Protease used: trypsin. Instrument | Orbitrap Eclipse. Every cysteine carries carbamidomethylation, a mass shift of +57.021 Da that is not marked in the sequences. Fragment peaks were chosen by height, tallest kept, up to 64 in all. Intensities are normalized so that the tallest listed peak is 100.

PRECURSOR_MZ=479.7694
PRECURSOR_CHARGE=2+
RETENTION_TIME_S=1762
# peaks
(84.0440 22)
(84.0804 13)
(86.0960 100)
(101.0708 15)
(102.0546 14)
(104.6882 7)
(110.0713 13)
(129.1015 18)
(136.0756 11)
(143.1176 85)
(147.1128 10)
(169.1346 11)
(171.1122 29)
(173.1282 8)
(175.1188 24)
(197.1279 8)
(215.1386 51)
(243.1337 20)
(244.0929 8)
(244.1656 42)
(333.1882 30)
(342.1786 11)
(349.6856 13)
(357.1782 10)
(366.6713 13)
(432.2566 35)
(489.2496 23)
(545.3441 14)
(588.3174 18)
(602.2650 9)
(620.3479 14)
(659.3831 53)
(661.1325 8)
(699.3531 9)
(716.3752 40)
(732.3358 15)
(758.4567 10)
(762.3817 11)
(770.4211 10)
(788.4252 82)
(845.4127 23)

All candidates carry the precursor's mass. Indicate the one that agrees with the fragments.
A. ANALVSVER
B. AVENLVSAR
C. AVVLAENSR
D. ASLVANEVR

Choose B, AVENLVSAR. b and y ions that find a matching peak: 1 for A, 7 for B, 3 for C and 2 for D.

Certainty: firm
Peak labels: y1 +R = 175.1188, y3 +SA = 333.1882, y4 +V = 432.2566, y5 +L = 545.3441, y6 +N = 659.3831, y7 +E = 788.4252, b2 +AV = 171.1122, y7-H2O = 770.4211, a2 = 143.1176, EN internal = 244.0929, ENL internal = 357.1782, E-H2O immonium = 84.0440, L/I immonium = 86.0960, E immonium = 102.0546
Another precursor seems to contribute: LEQVNMPK [z=2] - y1 = 147.1128, b2 = 243.1337, y2 = 244.1656, y4 = 489.2496, y5 = 588.3174, y6 = 716.3752, y7 = 845.4127